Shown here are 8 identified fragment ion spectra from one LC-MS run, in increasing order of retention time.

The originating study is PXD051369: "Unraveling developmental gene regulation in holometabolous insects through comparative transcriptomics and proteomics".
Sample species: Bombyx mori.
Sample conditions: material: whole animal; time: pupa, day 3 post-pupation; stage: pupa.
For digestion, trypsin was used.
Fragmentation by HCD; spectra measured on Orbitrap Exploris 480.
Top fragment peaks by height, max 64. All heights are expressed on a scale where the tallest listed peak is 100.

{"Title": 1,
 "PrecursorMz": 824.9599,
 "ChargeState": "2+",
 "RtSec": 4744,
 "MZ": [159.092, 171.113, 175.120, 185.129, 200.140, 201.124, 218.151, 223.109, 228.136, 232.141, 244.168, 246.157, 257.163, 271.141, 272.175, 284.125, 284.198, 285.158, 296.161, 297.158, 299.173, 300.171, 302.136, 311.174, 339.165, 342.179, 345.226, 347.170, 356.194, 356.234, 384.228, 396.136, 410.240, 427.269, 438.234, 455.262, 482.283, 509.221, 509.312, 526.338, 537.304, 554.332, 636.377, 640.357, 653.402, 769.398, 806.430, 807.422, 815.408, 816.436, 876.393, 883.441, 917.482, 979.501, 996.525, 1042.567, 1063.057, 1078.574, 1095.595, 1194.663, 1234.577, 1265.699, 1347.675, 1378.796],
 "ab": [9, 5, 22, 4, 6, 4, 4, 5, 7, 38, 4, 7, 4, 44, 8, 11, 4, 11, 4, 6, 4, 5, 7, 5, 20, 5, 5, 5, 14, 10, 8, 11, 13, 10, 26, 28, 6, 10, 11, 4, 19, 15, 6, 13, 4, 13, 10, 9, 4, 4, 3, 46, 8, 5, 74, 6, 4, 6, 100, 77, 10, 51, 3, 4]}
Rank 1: VGNLAVVLNESAHVAR
Assignment confidence: 99%
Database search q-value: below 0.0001; Protein: Aspartate aminotransferase (A0A8R1WID8)
Identified fragments: internal-AV = 171.113; y1+ = 175.120; internal-LA = 185.129; internal-NL-CO = 200.140; internal-NL = 228.136; y2+ = 246.157; b3+ = 271.141; internal-LAV = 284.198; internal-GNL = 285.158; internal-NLA = 299.173; y3+ = 345.226; internal-GNLA = 356.194; b4+ = 384.228; a5+ = 427.269; b5-NH3+ = 438.234; b5+ = 455.262; y4+ = 482.283; a6+ = 526.338; b6-NH3+ = 537.304; b6+ = 554.332; b7-NH3+ = 636.377; y6+ = 640.357; b7+ = 653.402; y7+ = 769.398; y8+ = 883.441; y9-NH3+ = 979.501; y9+ = 996.525; y10+ = 1095.595; y11+ = 1194.663; y12+ = 1265.699; y13+ = 1378.796

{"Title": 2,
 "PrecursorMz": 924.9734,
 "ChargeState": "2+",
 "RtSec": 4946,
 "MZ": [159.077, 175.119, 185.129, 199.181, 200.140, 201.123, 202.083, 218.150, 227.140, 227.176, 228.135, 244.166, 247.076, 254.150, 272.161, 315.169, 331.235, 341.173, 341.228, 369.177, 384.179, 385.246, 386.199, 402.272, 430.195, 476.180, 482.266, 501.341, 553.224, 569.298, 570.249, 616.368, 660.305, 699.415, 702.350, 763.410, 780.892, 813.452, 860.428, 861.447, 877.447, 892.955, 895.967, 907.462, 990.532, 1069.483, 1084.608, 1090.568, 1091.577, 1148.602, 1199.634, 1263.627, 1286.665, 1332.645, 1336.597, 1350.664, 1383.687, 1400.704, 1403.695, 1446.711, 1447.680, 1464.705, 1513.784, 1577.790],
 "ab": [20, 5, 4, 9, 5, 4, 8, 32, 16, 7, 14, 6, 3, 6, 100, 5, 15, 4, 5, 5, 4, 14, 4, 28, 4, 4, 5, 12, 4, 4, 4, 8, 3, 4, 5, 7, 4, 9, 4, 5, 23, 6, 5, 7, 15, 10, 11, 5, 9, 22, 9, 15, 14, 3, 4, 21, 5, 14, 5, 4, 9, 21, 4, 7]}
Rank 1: SAILNSDGTLNM[+15.9949]DVALAK
Assignment confidence: 99%
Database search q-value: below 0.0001; Protein: Antennal binding protein (100134928, Q2F5L4)
Identified fragments: b2+ = 159.077; internal-AI = 185.129; internal-IL-CO = 199.181; y2-H2O+ = 200.140; y2-NH3+ = 201.123; internal-NS = 202.083; y2+ = 218.150; internal-IL = 227.176; internal-LN = 228.135; a3+ = 244.166; b3-H2O+ = 254.150; b3+ = 272.161; internal-LNS = 315.169; y3+ = 331.235; b4+ = 385.246; y4+ = 402.272; internal-LNSD = 430.195; internal-NM[+15.9949]DV = 476.180; b5-NH3+ = 482.266; y5+ = 501.341; b6-NH3+ = 569.298; y6+ = 616.368; y7+ = 763.410; y15-NH3++ = 780.892; y8-CH4SO+ = 813.452; y8-NH3+ = 860.428; y8+ = 877.447; y9+ = 990.532; y11-CH4SO+ = 1084.608; y10+ = 1091.577; y11+ = 1148.602; y12-CH4SO+ = 1199.634; y12+ = 1263.627; y13-CH4SO+ = 1286.665; y13-H2O+ = 1332.645; y13+ = 1350.664; b14-CH4SO+ = 1383.687; y14-CH4SO+ = 1400.704; b14+ = 1447.680; y14+ = 1464.705; y15-CH4SO+ = 1513.784; y15+ = 1577.790

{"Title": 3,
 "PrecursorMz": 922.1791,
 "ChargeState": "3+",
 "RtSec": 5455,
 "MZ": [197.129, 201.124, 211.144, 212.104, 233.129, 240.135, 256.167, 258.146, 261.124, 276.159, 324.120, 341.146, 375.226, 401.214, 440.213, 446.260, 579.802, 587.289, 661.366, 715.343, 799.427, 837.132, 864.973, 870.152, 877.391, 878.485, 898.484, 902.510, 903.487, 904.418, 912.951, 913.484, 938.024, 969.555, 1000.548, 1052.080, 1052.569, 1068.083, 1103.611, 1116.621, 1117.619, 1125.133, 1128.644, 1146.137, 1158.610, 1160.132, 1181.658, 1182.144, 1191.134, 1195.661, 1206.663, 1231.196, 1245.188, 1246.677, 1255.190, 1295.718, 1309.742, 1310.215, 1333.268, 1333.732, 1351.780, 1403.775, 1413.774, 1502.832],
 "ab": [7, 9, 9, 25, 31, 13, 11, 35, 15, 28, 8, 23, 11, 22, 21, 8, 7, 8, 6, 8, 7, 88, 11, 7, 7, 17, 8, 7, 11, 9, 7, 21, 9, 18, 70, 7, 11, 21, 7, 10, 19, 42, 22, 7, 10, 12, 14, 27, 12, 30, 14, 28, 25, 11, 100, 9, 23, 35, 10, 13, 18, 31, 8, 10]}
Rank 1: VGVPYPVDRPYAVPVPRPYPVAVEK
Assignment confidence: 90%
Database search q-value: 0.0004
Identified fragments: b3+ = 256.167; y2-H2O+ = 258.146; y2+ = 276.159; y3+ = 375.226; y4+ = 446.260; y22+++ = 837.132; y23+++ = 870.152; y8+ = 902.510; y17++ = 969.555; y19-NH3++ = 1068.083; y20-NH3++ = 1116.621; y20++ = 1125.133; b21++ = 1160.132; b22++ = 1195.661; y21++ = 1206.663; b23++ = 1245.188; y22-NH3++ = 1246.677; y22++ = 1255.190; y23-H2O++ = 1295.718; y12+ = 1351.780

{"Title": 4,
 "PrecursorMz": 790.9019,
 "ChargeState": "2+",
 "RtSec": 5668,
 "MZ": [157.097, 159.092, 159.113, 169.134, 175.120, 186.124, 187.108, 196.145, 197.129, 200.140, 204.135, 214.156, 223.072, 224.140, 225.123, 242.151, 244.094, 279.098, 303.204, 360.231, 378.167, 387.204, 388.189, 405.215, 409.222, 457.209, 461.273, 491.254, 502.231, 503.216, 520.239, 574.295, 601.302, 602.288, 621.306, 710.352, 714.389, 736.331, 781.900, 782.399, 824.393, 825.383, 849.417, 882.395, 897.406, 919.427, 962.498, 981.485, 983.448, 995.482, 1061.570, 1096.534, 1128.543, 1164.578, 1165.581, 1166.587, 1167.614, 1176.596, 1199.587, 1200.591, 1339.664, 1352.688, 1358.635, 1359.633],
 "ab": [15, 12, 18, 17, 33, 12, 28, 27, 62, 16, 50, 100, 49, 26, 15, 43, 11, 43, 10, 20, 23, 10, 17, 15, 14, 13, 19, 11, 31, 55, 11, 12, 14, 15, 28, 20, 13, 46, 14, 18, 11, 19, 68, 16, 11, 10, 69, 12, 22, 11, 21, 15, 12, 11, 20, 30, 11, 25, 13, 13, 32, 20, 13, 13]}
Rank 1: QLYDVIIDC[+57.0215]TGVGK
Assignment confidence: 99%
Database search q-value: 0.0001; Protein: Zinc-containing alcohol dehydrogenase (732960, Q1HPY0)
Identified fragments: internal-GV = 157.097; y2-H2O+ = 186.124; y2-NH3+ = 187.108; y2+ = 204.135; a2+ = 214.156; b2-H2O+ = 224.140; b2-NH3+ = 225.123; b2+ = 242.151; internal-YD = 279.098; y3+ = 303.204; internal-YDV = 378.167; b3-H2O+ = 387.204; b3-NH3+ = 388.189; b3+ = 405.215; y5+ = 461.273; internal-LYDV = 491.254; b4-H2O+ = 502.231; b4-NH3+ = 503.216; b4+ = 520.239; b5-H2O+ = 601.302; b5-NH3+ = 602.288; y6+ = 621.306; b6-H2O+ = 714.389; y7+ = 736.331; precursor-H2O++ = 781.900; precursor-NH3++ = 782.399; y8+ = 849.417; y9+ = 962.498; y10+ = 1061.570; y11+ = 1176.596; y12+ = 1339.664

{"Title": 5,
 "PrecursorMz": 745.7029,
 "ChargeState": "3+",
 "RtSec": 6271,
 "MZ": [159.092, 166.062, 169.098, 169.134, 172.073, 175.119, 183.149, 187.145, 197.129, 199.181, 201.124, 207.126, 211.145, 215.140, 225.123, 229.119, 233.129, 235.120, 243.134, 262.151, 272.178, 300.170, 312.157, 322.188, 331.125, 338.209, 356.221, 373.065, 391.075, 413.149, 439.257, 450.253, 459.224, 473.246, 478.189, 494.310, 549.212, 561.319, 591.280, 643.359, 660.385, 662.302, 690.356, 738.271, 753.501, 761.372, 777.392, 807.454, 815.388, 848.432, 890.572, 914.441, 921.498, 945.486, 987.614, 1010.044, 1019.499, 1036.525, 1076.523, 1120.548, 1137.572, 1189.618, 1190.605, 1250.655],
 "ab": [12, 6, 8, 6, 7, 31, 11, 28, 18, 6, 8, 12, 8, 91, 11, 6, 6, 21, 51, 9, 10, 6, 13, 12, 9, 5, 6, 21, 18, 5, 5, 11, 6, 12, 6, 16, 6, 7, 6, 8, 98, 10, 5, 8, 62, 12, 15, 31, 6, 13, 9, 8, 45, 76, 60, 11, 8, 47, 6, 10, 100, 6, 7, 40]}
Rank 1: GLM[+15.9949]C[+57.0215]AIVVDDSIPASELC[+57.0215]LR
Assignment confidence: 90%
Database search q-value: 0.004; Protein: Ornithine aminotransferase (101738901, A0A8R2ASW3)
Identified fragments: y1+ = 175.119; y8++ = 473.246; b5+ = 549.212; y4+ = 561.319; b6+ = 662.302; y5+ = 690.356; b7+ = 761.372; y6+ = 777.392; y7+ = 848.432; y8+ = 945.486

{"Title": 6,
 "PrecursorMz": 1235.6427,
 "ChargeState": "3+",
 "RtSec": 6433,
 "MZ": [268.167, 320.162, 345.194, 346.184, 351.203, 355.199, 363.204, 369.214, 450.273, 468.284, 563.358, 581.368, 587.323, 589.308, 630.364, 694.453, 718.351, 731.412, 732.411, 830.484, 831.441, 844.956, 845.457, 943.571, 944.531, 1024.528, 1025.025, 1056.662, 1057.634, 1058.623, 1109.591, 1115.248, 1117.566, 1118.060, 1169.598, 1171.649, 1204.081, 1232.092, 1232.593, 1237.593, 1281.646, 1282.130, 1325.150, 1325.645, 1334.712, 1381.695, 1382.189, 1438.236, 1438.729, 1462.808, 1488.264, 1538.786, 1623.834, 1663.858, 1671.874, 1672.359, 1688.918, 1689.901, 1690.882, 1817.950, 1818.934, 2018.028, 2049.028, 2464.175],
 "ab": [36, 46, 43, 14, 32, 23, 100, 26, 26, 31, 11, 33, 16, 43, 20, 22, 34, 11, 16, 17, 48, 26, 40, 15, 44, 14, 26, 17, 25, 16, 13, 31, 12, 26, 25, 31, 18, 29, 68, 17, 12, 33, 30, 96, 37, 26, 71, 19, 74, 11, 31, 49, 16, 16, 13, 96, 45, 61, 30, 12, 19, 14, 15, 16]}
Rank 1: AKYPGLTVLLSVGGDADTEEPEKYNLLLESQQAR
Assignment confidence: 99%
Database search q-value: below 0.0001
Identified fragments: internal-PGL = 268.167; b3-H2O+ = 345.194; b3-NH3+ = 346.184; internal-PEK = 355.199; b3+ = 363.204; internal-PGLT = 369.214; internal-PGLTV = 468.284; internal-PGLTVL = 581.368; y5+ = 589.308; b6+ = 630.364; y6+ = 718.351; b7+ = 731.412; b8+ = 830.484; y7+ = 831.441; y14++ = 844.956; y14++ 13C = 845.457; b9+ = 943.571; y8+ = 944.531; y17++ = 1024.528; y17++ 13C = 1025.025; b10+ = 1056.662; y19++ = 1117.566; y19++ 13C = 1118.060; y10+ = 1171.649; y22++ = 1232.092; y22++ 13C = 1232.593; y23++ = 1281.646; y24++ = 1325.150; y11+ = 1334.712; y25++ = 1381.695; y25++ 13C = 1382.189; y26++ = 1438.236; y12+ = 1462.808; y31++ = 1671.874; y14+ = 1688.918; y15+ = 1817.950

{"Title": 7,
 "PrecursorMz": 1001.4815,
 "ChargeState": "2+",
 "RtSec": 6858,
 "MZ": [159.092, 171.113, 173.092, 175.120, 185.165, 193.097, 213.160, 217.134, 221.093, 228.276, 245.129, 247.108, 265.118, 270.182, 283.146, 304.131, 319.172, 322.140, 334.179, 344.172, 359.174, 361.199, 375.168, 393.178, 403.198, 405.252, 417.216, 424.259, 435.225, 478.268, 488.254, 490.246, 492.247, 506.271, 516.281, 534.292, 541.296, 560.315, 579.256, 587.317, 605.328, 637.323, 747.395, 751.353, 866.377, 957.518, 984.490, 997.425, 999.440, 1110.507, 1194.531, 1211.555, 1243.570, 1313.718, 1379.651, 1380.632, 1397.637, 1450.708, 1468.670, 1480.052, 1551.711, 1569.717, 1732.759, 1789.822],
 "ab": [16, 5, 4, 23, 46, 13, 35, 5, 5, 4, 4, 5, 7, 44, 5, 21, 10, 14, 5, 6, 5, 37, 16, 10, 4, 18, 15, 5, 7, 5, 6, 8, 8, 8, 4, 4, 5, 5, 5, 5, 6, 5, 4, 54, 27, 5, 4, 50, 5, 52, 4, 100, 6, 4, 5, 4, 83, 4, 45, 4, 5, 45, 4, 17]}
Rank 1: VLGYTAWTLMDNFEWR
Assignment confidence: 99%
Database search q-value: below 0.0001; Protein: beta-glucosidase (692627, Q86D78)
Identified fragments: immonium W = 159.092; internal-LG = 171.113; internal-TA = 173.092; y1+ = 175.120; a2+ = 185.165; internal-GY-CO = 193.097; b2+ = 213.160; internal-GY = 221.093; internal-YT-H2O = 247.108; internal-YT = 265.118; b3+ = 270.182; internal-GYT-H2O = 304.131; internal-GYT = 322.140; internal-LGY = 334.179; y2-NH3+ = 344.172; internal-TAW = 359.174; y2+ = 361.199; internal-GYTA = 393.178; internal-LGYT = 435.225; y3+ = 490.246; b5-H2O+ = 516.281; b5+ = 534.292; b6-H2O+ = 587.317; b6+ = 605.328; y5+ = 751.353; y6+ = 866.377; y7+ = 997.425; y8+ = 1110.507; y9-NH3+ = 1194.531; y9+ = 1211.555; y10+ = 1397.637; y11+ = 1468.670; y12-H2O+ = 1551.711; y12+ = 1569.717; y13+ = 1732.759; y14+ = 1789.822

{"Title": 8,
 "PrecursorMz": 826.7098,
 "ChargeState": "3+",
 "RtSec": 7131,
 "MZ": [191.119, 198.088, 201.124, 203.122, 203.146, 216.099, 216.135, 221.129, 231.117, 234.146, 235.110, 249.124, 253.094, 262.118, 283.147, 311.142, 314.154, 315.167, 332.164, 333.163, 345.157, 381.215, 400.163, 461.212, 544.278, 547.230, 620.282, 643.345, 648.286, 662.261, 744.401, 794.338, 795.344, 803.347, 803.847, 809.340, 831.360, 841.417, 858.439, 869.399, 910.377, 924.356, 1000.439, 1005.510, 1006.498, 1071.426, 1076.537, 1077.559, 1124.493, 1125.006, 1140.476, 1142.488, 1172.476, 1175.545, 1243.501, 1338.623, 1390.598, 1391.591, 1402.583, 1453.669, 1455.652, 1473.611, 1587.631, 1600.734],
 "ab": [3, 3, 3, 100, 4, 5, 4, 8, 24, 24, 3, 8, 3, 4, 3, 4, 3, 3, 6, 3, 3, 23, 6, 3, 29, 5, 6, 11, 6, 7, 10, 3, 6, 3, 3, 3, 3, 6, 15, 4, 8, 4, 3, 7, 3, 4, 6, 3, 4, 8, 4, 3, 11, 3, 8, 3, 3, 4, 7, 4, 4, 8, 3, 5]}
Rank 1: MVTFFDHFDFDAFNTVYFSK
Assignment confidence: 99%
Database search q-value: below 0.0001
Identified fragments: internal-NT-H2O = 198.088; internal-VT = 201.124; a2+ = 203.122; internal-NT = 216.099; y2-H2O+ = 216.135; internal-TF-CO = 221.129; b2+ = 231.117; y2+ = 234.146; internal-FS = 235.110; internal-TF = 249.124; internal-DH = 253.094; internal-FN = 262.118; internal-YF-CO = 283.147; internal-YF = 311.142; b3-H2O+ = 314.154; internal-NTV = 315.167; b3+ = 332.164; y3+ = 381.215; internal-FDH = 400.163; y4+ = 544.278; internal-FFDH = 547.230; y5+ = 643.345; y6+ = 744.401; y7-NH3+ = 841.417; y7+ = 858.439; y14++ = 869.399; y16++ = 1000.439; y8+ = 1005.510; y9+ = 1076.537; y18++ = 1124.493; b9+ = 1140.476; y11+ = 1338.623; b11+ = 1402.583; y12+ = 1453.669; b12+ = 1473.611; y13+ = 1600.734